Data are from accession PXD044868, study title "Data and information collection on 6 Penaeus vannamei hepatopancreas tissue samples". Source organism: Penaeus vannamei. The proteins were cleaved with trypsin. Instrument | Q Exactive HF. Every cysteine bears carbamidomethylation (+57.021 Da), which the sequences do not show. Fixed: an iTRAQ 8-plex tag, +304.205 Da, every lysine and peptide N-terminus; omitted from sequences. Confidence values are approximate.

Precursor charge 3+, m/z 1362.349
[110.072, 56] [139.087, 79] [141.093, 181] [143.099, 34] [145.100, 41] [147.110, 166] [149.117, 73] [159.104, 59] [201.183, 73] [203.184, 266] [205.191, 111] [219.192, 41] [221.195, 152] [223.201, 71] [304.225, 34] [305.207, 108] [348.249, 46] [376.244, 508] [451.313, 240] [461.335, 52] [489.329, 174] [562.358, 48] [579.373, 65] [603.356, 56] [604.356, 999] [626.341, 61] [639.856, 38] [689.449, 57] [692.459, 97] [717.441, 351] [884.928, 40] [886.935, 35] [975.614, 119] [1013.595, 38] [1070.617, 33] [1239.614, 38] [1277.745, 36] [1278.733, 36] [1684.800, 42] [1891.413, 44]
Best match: AIDIPAQGHAASGDCIVSGWGTTSEGGSTPSVLQK and a sodium ion in place of a proton (+21.982 Da), position not fixed by the fragments (confidence 0.40)
Assigned peaks: 110.072 (immonium H) | 348.249 (a1+) | 376.244 (b1+) | 451.313 (y1+) | 461.335 (a2+) | 489.329 (b2+) | 562.358 (y2-NH3+) | 579.373 (y2+) | 604.356 (b3+) | 639.856 (b10++) | 689.449 (a4+) | 692.459 (y3+) | 717.441 (b4+) | 884.928 (b15++) | 975.614 (y6+) | 1013.595 (b7+) | 1070.617 (b8+) | 1277.745 (y10+) | 1278.733 (b10+) | 1684.800 (y31++)